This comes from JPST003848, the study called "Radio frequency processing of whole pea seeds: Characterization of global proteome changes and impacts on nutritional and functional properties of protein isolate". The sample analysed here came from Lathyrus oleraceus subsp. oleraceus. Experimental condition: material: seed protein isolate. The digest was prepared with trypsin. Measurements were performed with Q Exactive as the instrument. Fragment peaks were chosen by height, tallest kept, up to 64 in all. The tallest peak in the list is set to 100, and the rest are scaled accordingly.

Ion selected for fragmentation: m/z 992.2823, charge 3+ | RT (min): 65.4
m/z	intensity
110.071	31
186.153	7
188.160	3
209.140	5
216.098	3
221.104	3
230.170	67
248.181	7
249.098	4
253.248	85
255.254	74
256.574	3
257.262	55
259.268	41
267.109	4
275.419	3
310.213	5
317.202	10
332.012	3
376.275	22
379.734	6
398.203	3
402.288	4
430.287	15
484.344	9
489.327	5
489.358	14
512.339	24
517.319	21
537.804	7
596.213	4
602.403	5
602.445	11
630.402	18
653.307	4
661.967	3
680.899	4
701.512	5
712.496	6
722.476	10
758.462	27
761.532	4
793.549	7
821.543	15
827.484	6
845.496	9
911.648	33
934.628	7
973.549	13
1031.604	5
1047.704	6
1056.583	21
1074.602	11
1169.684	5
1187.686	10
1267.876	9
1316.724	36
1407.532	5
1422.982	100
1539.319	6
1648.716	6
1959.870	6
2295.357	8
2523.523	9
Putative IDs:
1. (tmt)-SLSLQSQTIEHVPGK(tmt)PLVLLK(tmt) - 99%
PTMs: a TMT 6/10/11-plex tag on the N-terminus, a TMT 6/10/11-plex tag on K15 and a TMT 6/10/11-plex tag on K21; Calculated monoisotopic mass: 2973.8199 Da; Bond coverage: 17 of 20; Taxon: Pisum sativum; Precursor neutral mass: 2973.825 Da; Order not fixed by the main ion series: P13-K15, P16-L17
Fragment ions: 110.071 (imm H), 216.098 (int QS), 230.170 (intact tag), 249.098 (int EH-H2O), 267.109 (int EH), 310.213 (int PLV), 317.202 (b1), 376.275 (y1), 402.288 (a2), 430.287 (b2), 489.327 (a3), 489.358 (y2), 512.339 (int PGK(tmt)), 517.319 (b3), 602.445 (y3), 630.402 (b4), 701.512 (y4), 722.476 (int PGK(tmt)PL), 758.462 (b5), 761.532 (y10^2), 821.543 (y11-NH3^2), 827.484 (b6-H2O), 845.496 (b6), 911.648 (y6), 973.549 (b7), 1056.583 (b8-H2O), 1074.602 (b8), 1169.684 (b9-H2O), 1187.686 (b9), 1316.724 (b10), 1422.982 (y9)